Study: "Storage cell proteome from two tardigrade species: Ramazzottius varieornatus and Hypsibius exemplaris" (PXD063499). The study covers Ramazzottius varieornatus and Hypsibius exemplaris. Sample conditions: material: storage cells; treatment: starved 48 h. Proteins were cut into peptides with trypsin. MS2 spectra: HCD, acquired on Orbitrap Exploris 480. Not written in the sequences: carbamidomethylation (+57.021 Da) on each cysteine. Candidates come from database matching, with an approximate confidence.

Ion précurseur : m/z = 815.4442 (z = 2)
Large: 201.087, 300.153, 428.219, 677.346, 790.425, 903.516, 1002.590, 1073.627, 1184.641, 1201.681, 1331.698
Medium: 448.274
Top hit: EAVEQAVLLNDSTLK, probability 0.90
PTMs: none
Error: +7.2 ppm
Bonds covered: 9 of 14
Taxon: Hypsibius exemplaris
Order not shown by the fragments: E1-A2, N10-D11, S12-K15
Matched peaks: 201.087 b2 | 300.153 b3 | 448.274 y4 | 677.346 y6 | 790.425 y7 | 903.516 y8 | 1002.590 y9 | 1073.627 y10 | 1184.641 y11-NH3 | 1201.681 y11